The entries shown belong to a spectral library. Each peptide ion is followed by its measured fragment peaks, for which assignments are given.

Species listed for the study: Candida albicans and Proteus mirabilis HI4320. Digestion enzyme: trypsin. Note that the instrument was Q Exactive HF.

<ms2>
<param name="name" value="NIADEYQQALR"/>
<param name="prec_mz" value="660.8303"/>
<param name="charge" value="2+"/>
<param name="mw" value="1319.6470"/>
<mass_to_charge>120.081 129.103 130.086 136.076 141.102 143.117 147.112 155.118 157.133 158.092 169.097 173.092 175.119 183.112 185.128 185.165 187.070 187.143 191.118 200.139 201.122 211.106 215.102 215.139 226.119 228.134 237.123 240.134 257.161 265.118 274.187 284.123 288.203 292.129 297.156 299.173 315.167 316.113 316.166 330.129 359.240 368.193 369.196 386.204 387.207 470.273 487.299 516.314 589.330 599.349 615.359 642.369 697.433 700.366 759.443 771.397 778.420 842.471 889.446 907.467 1022.490 1056.575 1093.525 1216.592</mass_to_charge>
<rel>102 78 30 114 176 42 56 223 55 74 54 39 436 203 41 31 33 43 29 1000 51 34 30 38 50 221 108 39 60 39 147 42 45 43 43 40 29 36 42 54 64 40 52 31 45 31 94 39 67 43 112 34 59 33 48 60 171 44 42 193 212 63 467 43</rel>
<ion>"" "" "" "Imm-Y" "" "" "" "" "int IA-CO" "y1-NH3" "" "" "y1" "" "int IA" "" "int AD" "" "" "a2" "" "b2-NH3" "" "" "" "b2" "" "" "" "" "" "" "y2" "int YQ" "" "b3" "" "int ADE" "" "" "y3" "" "" "" "" "y4-NH3" "y4" "" "" "" "y5" "" "" "" "" "" "y6" "" "y7-H2O" "y7" "y8" "" "y9" ""</ion>
</ms2>
Match confidence: near certain, 99%

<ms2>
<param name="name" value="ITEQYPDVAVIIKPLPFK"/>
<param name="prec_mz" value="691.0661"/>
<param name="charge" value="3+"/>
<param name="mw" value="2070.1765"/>
<mass_to_charge>120.081 129.066 129.102 130.086 136.076 142.123 147.077 147.113 152.107 169.133 171.113 183.149 185.091 187.108 187.144 197.128 202.086 203.103 211.144 213.087 215.139 216.358 217.134 231.097 240.097 245.128 246.124 247.107 258.109 263.139 264.135 284.123 284.160 284.197 292.129 294.181 312.156 326.170 339.239 355.196 359.155 367.233 373.223 376.151 383.192 385.208 391.233 397.278 447.223 454.266 482.261 504.319 522.218 565.408 595.346 601.371 708.434 729.461 842.542 955.632 1054.695 1125.737 1436.880 1437.878</mass_to_charge>
<rel>111 291 378 142 521 263 122 201 98 157 104 137 122 69 454 494 81 195 113 1000 189 141 158 237 274 137 75 104 312 114 228 76 161 127 82 118 569 175 122 111 267 116 73 114 629 69 873 74 94 158 355 81 69 66 190 665 72 220 166 354 184 201 100 133</rel>
<ion>"Imm-F" "" "y1-H2O" "y1-NH3" "Imm-Y" "" "" "y1" "" "" "" "" "" "" "a2" "b2-H2O" "" "" "" "" "b2" "" "" "" "" "" "" "" "" "" "" "" "" "int AVI" "" "y2" "int PDV" "b3-H2O" "int IKP" "" "int TEQ" "" "y3-H2O" "int YPD" "int PDVA" "int DVAV" "y3" "int AVII" "" "" "int PDVAV" "y4" "int TEQY" "" "int PDVAVI" "y5" "" "y6" "y7" "y8" "y9" "y10" "y13" "y13+i"</ion>
</ms2>
Match confidence: near certain, 99%

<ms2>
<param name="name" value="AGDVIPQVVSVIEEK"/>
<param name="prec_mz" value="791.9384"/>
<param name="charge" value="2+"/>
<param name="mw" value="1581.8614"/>
<mass_to_charge>120.081 129.066 129.102 136.076 147.113 158.092 171.112 172.107 175.118 183.150 185.128 185.165 187.108 198.123 201.087 207.876 213.160 215.103 216.558 226.118 230.113 239.175 243.138 244.093 258.145 266.351 268.166 272.124 276.156 286.177 297.155 312.155 315.166 325.188 343.160 355.189 357.175 382.209 383.227 385.207 387.188 394.207 396.259 405.197 410.238 411.224 424.257 428.251 483.292 493.278 511.286 518.280 592.342 610.354 617.350 704.379 723.445 803.450 902.517 976.972 1005.545 1069.545 1093.675 1127.627</mass_to_charge>
<rel>161 123 66 70 49 45 64 56 53 42 74 96 227 68 43 40 56 64 76 472 41 43 44 1000 63 38 42 86 50 50 51 182 665 389 321 39 95 63 41 37 69 50 49 40 43 99 219 105 44 164 94 162 122 52 52 152 62 83 94 39 124 50 41 254</rel>
<ion>"" "b2" "y1-H2O" "" "y1" "" "" "" "" "" "" "" "" "" "" "" "" "" "" "" "" "" "" "b3" "y2-H2O" "" "int VVS-H2O" "int GDV" "y2" "int VVS" "" "" "a4" "int PQV" "b4" "" "" "" "" "int GDVI" "y3-H2O" "" "" "y3" "" "" "int PQVV" "" "" "" "int PQVVS" "y4" "" "int PQVVSV" "y5" "y6" "" "y7" "y8" "" "" "" "" "y10"</ion>
</ms2>
Match confidence: near certain, 99%

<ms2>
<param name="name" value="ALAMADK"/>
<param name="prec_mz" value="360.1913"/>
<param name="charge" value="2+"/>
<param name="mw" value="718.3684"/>
<mass_to_charge>120.084 127.039 127.087 129.102 130.086 136.076 140.071 142.004 145.049 147.100 147.113 148.992 152.056 155.081 157.134 158.092 158.551 175.090 175.119 178.049 185.128 185.165 186.167 195.077 196.144 197.127 199.181 202.119 203.084 209.091 217.833 226.118 227.174 230.113 237.123 244.129 245.112 262.139 266.121 274.122 302.800 315.164 318.111 333.177 375.223 376.226 376.276 389.150 464.219 488.304 489.310 501.317 534.306 535.252 557.299 580.309 599.355 600.341 605.342 720.470</mass_to_charge>
<rel>33 100 336 641 528 70 39 32 162 57 795 31 49 37 1000 82 31 309 298 61 206 33 65 115 39 55 169 38 251 110 62 217 53 176 41 136 104 920 48 41 54 40 57 367 116 121 40 51 165 43 132 35 112 262 51 40 34 144 146 37</rel>
<ion>"" "" "" "y1-H2O" "y1-NH3" "" "" "" "" "" "y1" "" "" "" "a2" "" "" "int AM-CO" "" "" "b2" "" "" "" "" "" "" "" "int AM" "" "" "" "" "" "" "y2-H2O" "y2-NH3" "y2" "" "int AMA" "" "y3-H2O" "int MAD" "y3" "" "" "" "int AMAD" "y4" "" "" "" "" "y5" "" "" "" "" "" ""</ion>
</ms2>
Match confidence: near certain, 99%

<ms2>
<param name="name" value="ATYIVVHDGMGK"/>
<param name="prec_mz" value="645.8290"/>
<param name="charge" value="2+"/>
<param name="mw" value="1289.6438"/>
<mass_to_charge>120.081 127.086 129.102 130.086 136.076 145.097 147.113 155.081 169.133 171.149 173.092 175.119 183.149 186.123 197.128 199.181 204.134 216.412 226.118 227.175 228.098 233.128 237.125 242.150 249.160 253.075 254.151 261.157 265.117 277.154 281.070 290.151 302.806 310.113 318.145 336.156 336.200 352.162 389.216 392.197 400.231 431.229 441.153 449.239 451.232 471.285 507.224 546.256 574.264 585.309 626.273 639.292 743.349 748.372 749.362 762.329 819.406 842.423 875.407 955.492 977.491 1064.512 1095.481 1118.569</mass_to_charge>
<rel>33 36 221 68 1000 71 120 132 44 30 70 97 30 36 46 171 120 35 58 69 30 32 71 31 178 84 48 94 37 66 56 38 39 37 372 46 31 36 78 113 38 36 43 37 30 32 149 29 33 38 38 34 145 52 31 78 63 167 58 66 38 157 107 39</rel>
<ion>"" "" "y1-H2O" "y1-NH3" "Imm-Y" "a2" "y1" "b2-H2O" "" "" "b2" "" "" "y2-H2O" "" "" "y2" "" "" "" "" "" "int TY-CO" "" "int YI-CO" "" "" "" "int TY" "int YI" "" "" "" "int HDG" "b3-H2O" "b3" "int VVH" "int VHD" "" "y4" "" "b4-H2O" "int HDGM" "b4" "int VVHD" "" "y5" "" "" "" "y6-H2O" "" "y7" "" "" "" "" "y8" "" "y9" "" "" "" "y10"</ion>
</ms2>
Match confidence: near certain, 99%

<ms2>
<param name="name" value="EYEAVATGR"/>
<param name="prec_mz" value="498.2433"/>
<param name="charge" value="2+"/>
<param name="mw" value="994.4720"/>
<mass_to_charge>120.081 129.103 130.087 136.076 142.123 143.118 156.077 158.093 166.061 169.134 171.113 173.092 175.119 176.082 187.144 194.093 197.129 201.088 202.086 204.077 212.103 215.114 215.137 217.136 220.097 221.103 232.141 235.120 239.114 247.108 249.098 250.080 254.151 265.119 267.109 272.136 275.103 293.113 312.178 316.163 328.170 333.188 360.199 376.152 386.217 387.198 402.246 404.146 404.226 441.254 475.184 481.317 503.294 516.263 533.289 574.332 632.358 652.299 685.364 703.375 712.382 729.409 763.339 781.347</mass_to_charge>
<rel>107 181 61 730 52 95 122 209 149 203 86 111 614 265 561 83 208 136 155 100 53 118 51 56 79 606 115 56 128 893 500 193 61 707 381 100 373 119 49 161 156 208 146 61 57 81 64 302 844 53 52 54 533 63 203 629 104 109 96 399 88 1000 49 220</rel>
<ion>"" "" "" "Imm-Y" "" "int AV-CO" "" "y1-NH3" "" "" "int AV" "int AT" "y1" "" "" "" "" "int EA" "" "" "" "y2-NH3" "" "" "" "" "y2" "" "" "" "" "" "" "a2" "" "" "b2-H2O" "b2" "" "y3-NH3" "" "y3" "" "" "y4-H2O" "y4-NH3" "" "b3-H2O" "y4" "" "b4-H2O" "" "y5" "" "" "y6" "" "" "y7-H2O" "y7" "" "" "" ""</ion>
</ms2>
Match confidence: near certain, 99%